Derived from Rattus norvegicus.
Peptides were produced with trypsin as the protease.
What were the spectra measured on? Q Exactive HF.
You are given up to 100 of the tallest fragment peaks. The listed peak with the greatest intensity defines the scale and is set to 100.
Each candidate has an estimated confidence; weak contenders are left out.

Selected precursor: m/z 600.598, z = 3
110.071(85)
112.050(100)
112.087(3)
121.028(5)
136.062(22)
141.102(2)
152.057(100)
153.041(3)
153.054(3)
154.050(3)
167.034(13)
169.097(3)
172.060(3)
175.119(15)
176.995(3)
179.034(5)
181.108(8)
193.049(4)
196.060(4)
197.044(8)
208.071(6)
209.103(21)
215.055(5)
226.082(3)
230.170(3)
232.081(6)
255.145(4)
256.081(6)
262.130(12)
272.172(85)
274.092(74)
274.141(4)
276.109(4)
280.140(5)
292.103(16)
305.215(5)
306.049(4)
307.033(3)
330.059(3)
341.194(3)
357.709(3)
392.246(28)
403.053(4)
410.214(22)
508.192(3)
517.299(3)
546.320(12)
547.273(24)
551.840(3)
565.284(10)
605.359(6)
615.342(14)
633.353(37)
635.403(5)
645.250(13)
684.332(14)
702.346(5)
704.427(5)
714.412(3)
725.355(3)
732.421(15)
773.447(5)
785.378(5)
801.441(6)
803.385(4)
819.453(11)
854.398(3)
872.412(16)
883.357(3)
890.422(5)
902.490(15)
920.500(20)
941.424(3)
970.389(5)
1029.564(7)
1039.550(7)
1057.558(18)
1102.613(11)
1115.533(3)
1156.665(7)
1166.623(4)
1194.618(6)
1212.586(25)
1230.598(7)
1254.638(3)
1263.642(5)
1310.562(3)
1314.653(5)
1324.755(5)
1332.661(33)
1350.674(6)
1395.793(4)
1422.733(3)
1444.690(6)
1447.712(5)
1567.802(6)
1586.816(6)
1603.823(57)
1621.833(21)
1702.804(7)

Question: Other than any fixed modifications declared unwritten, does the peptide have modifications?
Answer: Yes. The peptide carries the following: a TMTpro tag on the N-terminus, phosphorylation on S10 and phosphorylation on S11.

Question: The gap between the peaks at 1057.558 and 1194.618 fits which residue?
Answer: The gap equals 137.060 and corresponds to histidine (H), which has a residue mass of 137.059.

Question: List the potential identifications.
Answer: [+304.2071]-SPGSVSTHHS[+79.9663]S[+79.9663]PR
Probability: 0.98

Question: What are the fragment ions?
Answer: [(175.119, "y1"), (272.172, "y2"), (392.246, "b1"), (546.320, "b3"), (633.353, "b4"), (732.421, "b5"), (819.453, "b6"), (920.500, "b7"), (1057.558, "b8"), (1194.618, "b9"), (255.145, "y2-17"), (341.194, "y3-98"), (508.192, "y4-98"), (645.250, "y5-98"), (883.357, "y7-98"), (970.389, "y8-98"), (1310.562, "y12-98"), (615.342, "b4-18"), (714.412, "b5-18"), (801.441, "b6-18"), (902.490, "b7-18"), (1039.550, "b8-18"), (1263.642, "b10-98"), (605.359, "a4"), (704.427, "a5"), (1029.564, "a8"), (1166.623, "a9"), (274.141, "internal-SVS"), (110.071, "H immonium"), (112.087, "R-17 immonium"), (305.215, "tag ion")]